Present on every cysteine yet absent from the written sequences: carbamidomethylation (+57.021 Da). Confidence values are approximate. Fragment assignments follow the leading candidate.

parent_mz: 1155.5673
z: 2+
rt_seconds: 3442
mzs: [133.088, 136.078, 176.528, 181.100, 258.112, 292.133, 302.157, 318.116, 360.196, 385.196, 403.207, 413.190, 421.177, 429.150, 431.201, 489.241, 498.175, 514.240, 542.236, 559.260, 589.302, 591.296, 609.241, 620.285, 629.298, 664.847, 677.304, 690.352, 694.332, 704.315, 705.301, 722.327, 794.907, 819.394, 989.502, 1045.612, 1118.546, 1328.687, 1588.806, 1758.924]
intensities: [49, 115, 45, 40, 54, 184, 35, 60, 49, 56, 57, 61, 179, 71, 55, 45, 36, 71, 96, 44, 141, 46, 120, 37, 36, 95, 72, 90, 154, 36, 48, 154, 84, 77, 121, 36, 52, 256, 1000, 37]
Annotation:
* 589.302 = y5
* 690.352 = y6
* 819.394 = y7
* 989.502 = y9
* 1118.546 = y10
* 1328.687 = y12
* 664.847 = y12²⁺
* 1588.806 = y14
* 794.907 = y14²⁺
* 1758.924 = y16
* 292.133 = b2
* 421.177 = b3
* 609.241 = b5
* 722.327 = b6
* 704.315 = b6-H2O
* 705.301 = b6-NH3
* 694.332 = a6
* 258.112 = int(QE)
* 302.157 = int(MGI)
* 318.116 = int(EMG)
* 431.201 = int(EMGI)
* 136.078 = Y immonium
Likeliest peptide: YQEMGIPYPLEGIETPSTER (99%)
Formula: C102H156N24O35S; Share of listed intensity explained: 77%; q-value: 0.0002; Protein: Pyruvate formate-lyase-activating enzyme (pflA, A0AAW9JVH3); Location: 215-234; Taxon: Carnobacterium maltaromaticum; Neutral mass: 2309.120 Da

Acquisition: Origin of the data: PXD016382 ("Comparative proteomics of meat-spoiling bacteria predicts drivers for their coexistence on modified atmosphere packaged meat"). The sample: material: bacterial cells; medium: meat simulation medium; time: exponential growth phase. Protein digestion was performed with trypsin. Instrument: Q Exactive HF-X (fragmentation by HCD).